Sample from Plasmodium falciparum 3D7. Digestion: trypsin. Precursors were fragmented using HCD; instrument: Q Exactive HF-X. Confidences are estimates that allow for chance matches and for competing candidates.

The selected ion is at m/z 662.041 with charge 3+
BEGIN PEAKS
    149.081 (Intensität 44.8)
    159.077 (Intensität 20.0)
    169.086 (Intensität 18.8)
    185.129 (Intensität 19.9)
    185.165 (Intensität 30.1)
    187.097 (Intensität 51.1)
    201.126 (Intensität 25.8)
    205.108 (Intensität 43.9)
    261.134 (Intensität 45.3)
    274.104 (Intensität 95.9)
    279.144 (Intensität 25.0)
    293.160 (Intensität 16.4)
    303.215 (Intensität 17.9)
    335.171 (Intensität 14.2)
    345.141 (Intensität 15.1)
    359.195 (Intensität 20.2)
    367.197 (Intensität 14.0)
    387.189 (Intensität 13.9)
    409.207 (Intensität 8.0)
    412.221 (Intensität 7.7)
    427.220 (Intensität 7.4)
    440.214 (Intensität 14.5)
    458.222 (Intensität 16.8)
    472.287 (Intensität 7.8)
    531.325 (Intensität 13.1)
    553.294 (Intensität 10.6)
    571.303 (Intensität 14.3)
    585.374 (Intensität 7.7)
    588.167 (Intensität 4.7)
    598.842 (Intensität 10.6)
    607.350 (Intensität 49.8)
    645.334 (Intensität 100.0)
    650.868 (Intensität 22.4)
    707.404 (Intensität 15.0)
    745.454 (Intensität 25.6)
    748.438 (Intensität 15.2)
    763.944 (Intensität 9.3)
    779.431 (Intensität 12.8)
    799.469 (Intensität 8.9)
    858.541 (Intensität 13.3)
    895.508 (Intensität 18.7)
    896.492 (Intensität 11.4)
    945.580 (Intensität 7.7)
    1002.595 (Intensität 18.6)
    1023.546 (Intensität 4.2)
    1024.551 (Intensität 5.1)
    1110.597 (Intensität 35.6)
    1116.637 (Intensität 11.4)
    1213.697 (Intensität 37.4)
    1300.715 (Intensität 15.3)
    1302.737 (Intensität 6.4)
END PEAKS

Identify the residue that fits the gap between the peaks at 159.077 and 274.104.
Peak-to-peak difference 115.027; matches aspartate (D), residue mass 115.027.

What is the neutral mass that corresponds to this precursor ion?
Neutral mass: 1983.101 Da; formula: (m/z − 1.00728) × 3.

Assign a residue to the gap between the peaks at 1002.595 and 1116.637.
Peak-to-peak difference 114.042; matches asparagine (N), residue mass 114.043.

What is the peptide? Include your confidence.
TGDIALLSPNGSLTIIDRK
Reliability: 0.99

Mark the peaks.
- 303.215: y2 +RK
- 531.325: y4 +ID
- 745.454: y6 +TI
- 858.541: y7 +L
- 945.580: y8 +S
- 1002.595: y9 +G
- 1116.637: y10 +N
- 1213.697: y11 +P
- 607.350: y11++
- 1300.715: y12 +S
- 650.868: y12++
- 707.404: y13++ +L
- 763.944: y14++ +L
- 799.469: y15++ +A
- 159.077: b2 +TG
- 274.104: b3 +D
- 387.189: b4 +I
- 458.222: b5 +A
- 571.303: b6 +L
- 598.842: y11-NH3++
- 440.214: b5-H2O
- 553.294: b6-H2O
- 359.195: a4
- 185.129: int. IA
- 412.221: int. LSPN

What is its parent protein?
Long-chain-fatty-acid--CoA ligase (PF3D7_0525100, Q8I3L4), residues 513 to 531.

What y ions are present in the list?
y2, y4, y6, y7, y8, y9, y10, y11, y12, y13, y14 and y15.